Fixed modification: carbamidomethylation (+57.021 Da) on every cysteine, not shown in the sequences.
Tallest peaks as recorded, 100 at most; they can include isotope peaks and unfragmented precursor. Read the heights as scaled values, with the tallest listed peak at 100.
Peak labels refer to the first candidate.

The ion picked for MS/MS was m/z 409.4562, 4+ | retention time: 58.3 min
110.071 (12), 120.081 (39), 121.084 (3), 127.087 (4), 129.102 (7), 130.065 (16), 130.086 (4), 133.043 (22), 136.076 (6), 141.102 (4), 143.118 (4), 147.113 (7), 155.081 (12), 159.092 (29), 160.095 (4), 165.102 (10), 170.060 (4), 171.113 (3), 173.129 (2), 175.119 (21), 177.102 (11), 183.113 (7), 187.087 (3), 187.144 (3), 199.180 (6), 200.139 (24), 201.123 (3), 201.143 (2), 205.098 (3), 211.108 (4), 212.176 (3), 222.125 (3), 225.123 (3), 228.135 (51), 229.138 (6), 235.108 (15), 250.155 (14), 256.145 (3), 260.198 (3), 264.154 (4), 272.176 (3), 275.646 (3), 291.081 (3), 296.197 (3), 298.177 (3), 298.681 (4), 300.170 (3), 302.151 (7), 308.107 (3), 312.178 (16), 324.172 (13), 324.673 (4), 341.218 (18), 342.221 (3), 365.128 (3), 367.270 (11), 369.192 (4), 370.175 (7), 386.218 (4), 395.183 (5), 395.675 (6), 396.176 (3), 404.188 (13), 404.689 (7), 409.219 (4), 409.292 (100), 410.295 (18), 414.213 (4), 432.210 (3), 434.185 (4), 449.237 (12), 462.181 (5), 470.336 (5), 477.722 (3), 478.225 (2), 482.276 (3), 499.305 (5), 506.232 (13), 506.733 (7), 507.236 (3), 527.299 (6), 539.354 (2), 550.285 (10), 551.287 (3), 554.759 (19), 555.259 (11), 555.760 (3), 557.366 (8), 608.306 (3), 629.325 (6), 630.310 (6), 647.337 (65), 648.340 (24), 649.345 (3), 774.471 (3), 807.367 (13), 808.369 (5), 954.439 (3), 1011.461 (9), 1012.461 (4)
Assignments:
- 175.119: y1 +R
- 312.178: y2 +H
- 449.237: y3 +H
- 225.123: y3(2+)
- 550.285: y4 +T
- 275.646: y4(2+)
- 647.337: y5 +P
- 324.172: y5(2+)
- 807.367: y6 +C
- 404.188: y6(2+)
- 954.439: y7 +F
- 477.722: y7(2+)
- 1011.461: y8 +G
- 506.232: y8(2+)
- 554.759: y9(2+) +P
- 370.175: y9(3+)
- 228.135: b2 +IN
- 341.218: b3 +L
- 527.299: b4 +W
- 629.325: y5-H2O
- 630.310: y5-NH3
- 395.183: y6-H2O(2+)
- 395.675: y6-NH3(2+)
- 211.108: b2-NH3
- 200.139: a2
- 499.305: a4
- 127.087: internal PG-CO
- 155.081: internal PG
- 177.102: internal GF-CO
- 205.098: internal GF
- 272.176: internal LW-CO
- 300.170: internal LW
- 302.151: internal PGF
- 308.107: internal FC
- 365.128: internal GFC
- 414.213: internal NLW
- 462.181: internal PGFC
- 110.071: Imm-H
- 120.081: Imm-F
- 133.043: Imm-C(cam)
- 159.092: Imm-W
- 121.084: Imm-F iso1
- 160.095: Imm-W iso1
- 201.143: a2 iso1
- 229.138: b2 iso1
- 324.673: y5(2+) iso1
- 342.221: b3 iso1
- 396.176: y6-NH3(2+) iso1
- 404.689: y6(2+) iso1
- 478.225: y7(2+) iso1
- 506.733: y8(2+) iso1
- 507.236: y8(2+) iso2
- 551.287: y4 iso1
- 555.259: y9(2+) iso1
- 555.760: y9(2+) iso2
- 648.340: y5 iso1
- 649.345: y5 iso2
- 808.369: y6 iso1
- 1012.461: y8 iso1
Candidates:
- INLWPGFCPTHHR | confident, 99%
Molecular formula: C75H107N23O17S
Theoretical neutral mass: 1633.7936 Da
Bond coverage: 11 of 12
From protein: Quinolinate synthase (nadA, A0A857DM01)
Order not shown by the fragments: I1-N2

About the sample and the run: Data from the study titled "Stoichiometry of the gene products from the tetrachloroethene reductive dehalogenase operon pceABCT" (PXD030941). The sample was sourced from Dehalobacter restrictus. Digestion of the proteins employed trypsin. Instrument used: Orbitrap Exploris 480. Fragmentation used: HCD.